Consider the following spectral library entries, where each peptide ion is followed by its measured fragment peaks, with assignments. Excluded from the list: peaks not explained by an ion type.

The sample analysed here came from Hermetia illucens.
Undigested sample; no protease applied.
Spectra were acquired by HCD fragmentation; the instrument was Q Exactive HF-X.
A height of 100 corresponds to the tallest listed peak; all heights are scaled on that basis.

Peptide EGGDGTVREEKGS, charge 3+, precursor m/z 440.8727
{102.055, 29.1%} = a1, {106.050, 23.5%} = y1, {115.050, 20.0%} = internal GG, {145.061, 43.2%} = y2-H2O, {159.077, 10.7%} = a2, {163.072, 28.8%} = y2, {169.061, 100.0%} = b2-H2O, {173.056, 24.8%} = internal GD
{230.077, 12.3%} = internal GGD, {291.167, 16.9%} = y3, {341.110, 6.6%} = b4-H2O, {353.181, 13.1%} = y6++, {402.715, 28.1%} = y7++, {453.238, 14.4%} = y8++, {472.744, 25.5%} = y9-H2O++, {481.749, 71.5%} = y9++
{530.256, 24.1%} = y10-H2O++, {539.263, 21.1%} = y10++, {543.289, 21.3%} = internal REEK, {558.767, 17.0%} = y11-H2O++, {567.773, 10.3%} = y11++, {587.279, 11.1%} = y12-H2O++, {596.280, 7.2%} = y12++, {705.357, 6.9%} = y6
{901.403, 6.7%} = b9
Conf.: confident, 99%

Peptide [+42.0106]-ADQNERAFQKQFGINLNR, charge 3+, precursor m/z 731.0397
{175.119, 12.0%} = y1, {229.082, 11.1%} = b2, {244.093, 12.3%} = internal DQ, {276.136, 6.6%} = internal FQ, {289.160, 6.9%} = y2, {516.291, 23.3%} = y4, {545.310, 7.1%} = y9++, {629.373, 10.2%} = y5
{670.823, 17.8%} = b11-H2O++, {671.321, 19.8%} = b11-H2O++ M+1, {679.825, 24.9%} = b11++, {686.397, 78.2%} = y6, {725.363, 15.8%} = p-NH3+++, {756.324, 9.1%} = b6, {827.367, 18.8%} = b7, {833.463, 100.0%} = y7
{917.988, 8.2%} = y15++, {918.482, 11.4%} = y15++ M+1, {944.500, 21.7%} = y8-NH3, {946.438, 12.5%} = a8, {961.522, 55.3%} = y8, {973.511, 7.9%} = y16-NH3++, {974.431, 29.0%} = b8, {1089.617, 15.2%} = y9
{1102.491, 44.4%} = b9, {1230.585, 24.0%} = b10
Conf.: confident, 99%

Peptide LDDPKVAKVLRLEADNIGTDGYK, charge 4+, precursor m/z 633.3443
{201.123, 12.3%} = a2, {229.119, 11.5%} = b2, {310.176, 8.1%} = y2, {325.225, 9.3%} = internal PKV, {331.126, 6.9%} = internal GTDG, {344.144, 7.1%} = b3, {350.171, 17.5%} = y3-NH3, {367.197, 33.7%} = y3
{482.223, 10.0%} = y4, {524.358, 5.2%} = internal PKVAK, {551.276, 5.9%} = b5-H2O, {583.271, 14.7%} = y5, {622.285, 10.6%} = y6-H2O, {640.293, 100.0%} = y6, {729.747, 18.5%} = y20+++, {730.077, 28.5%} = y20+++ M+1
{753.381, 10.7%} = y7, {806.419, 9.6%} = y22+++, {823.458, 7.2%} = b15-H2O++, {832.465, 28.0%} = b15++, {880.482, 8.5%} = b16-H2O++, {889.494, 49.9%} = b16++, {931.998, 11.2%} = y17++, {973.021, 5.2%} = y18-NH3++
{981.533, 9.9%} = y18++, {982.034, 13.4%} = y18++ M+1
Conf.: confident, 99%

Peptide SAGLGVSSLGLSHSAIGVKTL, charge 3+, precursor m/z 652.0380
{143.118, 37.1%} = internal GL-CO, {157.098, 9.3%} = internal GV, {159.077, 58.0%} = b2, {171.113, 17.5%} = internal GL, {185.128, 5.6%} = internal AI, {215.139, 6.1%} = y2-H2O, {216.098, 100.0%} = b3, {228.135, 13.8%} = internal GLG
{228.172, 6.2%} = internal VK, {233.150, 20.1%} = y2, {258.146, 4.8%} = internal SLG, {285.193, 5.1%} = internal GVK, {301.188, 33.7%} = a4, {329.183, 8.2%} = b4, {343.234, 7.0%} = y3-H2O, {345.177, 5.4%} = internal SSLG
{358.207, 5.0%} = a5, {361.244, 31.5%} = y3, {368.191, 12.5%} = b5-H2O, {386.197, 5.5%} = b5, {467.262, 5.3%} = b6-H2O, {517.341, 12.2%} = y5, {591.843, 6.9%} = y12++, {630.420, 7.3%} = y6
{691.903, 5.4%} = y14++, {735.419, 18.3%} = y15++, {788.485, 7.8%} = y8, {804.457, 4.7%} = y17-H2O++, {813.464, 15.8%} = y17++, {925.532, 8.3%} = y9, {1012.571, 14.6%} = y10, {1125.663, 6.0%} = y11
{1166.611, 9.6%} = b13, {1182.689, 22.9%} = y12, {1469.822, 6.7%} = y15
Conf.: confident, 99%

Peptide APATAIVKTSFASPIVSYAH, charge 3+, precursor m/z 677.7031
{141.102, 54.9%} = a2, {156.077, 100.0%} = y1, {157.097, 8.2%} = internal SP-CO, {169.097, 78.9%} = b2, {173.093, 10.8%} = internal AT, {183.149, 45.9%} = internal PI-CO, {185.093, 10.9%} = internal SP, {185.129, 9.9%} = internal AI
{207.113, 7.9%} = internal SF-CO, {209.105, 13.6%} = y2-H2O, {211.144, 26.9%} = internal PI, {227.114, 30.6%} = y2, {228.171, 14.5%} = internal VK, {235.109, 8.1%} = internal SF, {240.135, 26.7%} = b3, {252.135, 13.7%} = internal PAT-H2O
{270.146, 18.0%} = internal PAT, {286.176, 12.9%} = internal TAI, {310.214, 14.5%} = internal PIV, {323.173, 18.1%} = b4-H2O, {341.183, 27.7%} = b4, {357.214, 10.3%} = internal ATAI, {390.179, 17.3%} = y3, {393.711, 37.0%} = y7++
{412.221, 15.2%} = b5, {454.268, 18.8%} = internal PATAI, {477.209, 39.4%} = y4, {525.307, 16.6%} = b6, {553.339, 10.5%} = internal PATAIV, {576.280, 52.5%} = y5, {624.372, 13.1%} = b7, {689.363, 17.8%} = y6
{786.414, 53.0%} = y7, {873.451, 22.1%} = y8, {896.489, 8.8%} = y17++, {944.493, 13.9%} = y9, {1178.594, 9.1%} = y11, {1279.646, 13.5%} = y12
Conf.: confident, 99%

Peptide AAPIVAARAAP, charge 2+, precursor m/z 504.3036
{70.066, 100.0%} = Imm-P, {72.082, 25.6%} = Imm-V, {86.097, 34.0%} = Imm-L/I, {115.087, 13.2%} = a2, {116.071, 48.2%} = y1, {143.082, 7.8%} = b2, {240.134, 11.9%} = b3, {310.213, 8.9%} = internal PIV
{375.735, 10.2%} = b8++, {433.268, 11.3%} = y9++, {485.285, 11.5%} = y5, {556.321, 38.7%} = y6, {655.390, 79.7%} = y7, {750.462, 5.0%} = b8, {768.474, 14.4%} = y8, {865.530, 6.0%} = y9
Conf.: confident, 99%